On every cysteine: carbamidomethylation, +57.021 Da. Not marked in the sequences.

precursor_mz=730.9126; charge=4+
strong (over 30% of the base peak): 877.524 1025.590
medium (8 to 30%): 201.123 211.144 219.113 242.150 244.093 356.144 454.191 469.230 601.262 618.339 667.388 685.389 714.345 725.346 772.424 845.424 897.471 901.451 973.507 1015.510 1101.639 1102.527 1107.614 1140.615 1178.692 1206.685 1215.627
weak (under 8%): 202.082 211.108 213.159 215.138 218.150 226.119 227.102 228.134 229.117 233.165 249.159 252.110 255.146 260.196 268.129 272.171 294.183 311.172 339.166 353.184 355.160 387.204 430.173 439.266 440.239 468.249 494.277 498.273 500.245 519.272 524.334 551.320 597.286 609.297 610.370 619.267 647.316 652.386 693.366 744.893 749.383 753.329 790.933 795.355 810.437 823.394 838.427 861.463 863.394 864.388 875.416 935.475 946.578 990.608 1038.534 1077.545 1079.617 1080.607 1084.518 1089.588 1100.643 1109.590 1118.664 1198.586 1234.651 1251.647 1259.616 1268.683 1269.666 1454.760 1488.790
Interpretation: ELSRPQVSPLVPEELQQIPLGPQIPR, very likely, 90%
Modifications: none; Monoisotopic mass: 2919.6182 Da; Error: +1.1 ppm; Explained intensity: 35%; Measured neutral mass: 2919.621 Da
Assigned peaks: a2 215.138, y2-NH3 255.146, y2 272.171, int PEE 356.144, y8(2+) 439.266, b8-H2O(2+) 440.239, int PEEL 469.230, y10-NH3(2+) 551.320, int PEELQ 597.286, y5 610.370, y6 667.388, b6-H2O 693.366, int PEELQQ 725.346, y8 877.524, b8 897.471, y9 990.608, a10 1079.617, y10-NH3 1101.639, b10 1107.614, y10 1118.664, a11 1178.692, b11 1206.685, b23(2+) 1268.683
Likely also present: EVGADFILQISNESPQEIAK, 3+, precursor 730.04. Ions: y2 218.150, b2 229.117, b6 619.267, y6 685.389, y7 772.424, y9 1015.510, y11 1215.627

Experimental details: The sample material stems from Ovis aries. Recorded for this sample: strain: hair sheep. Proteins were digested with trypsin. The instrument used was Q Exactive Plus.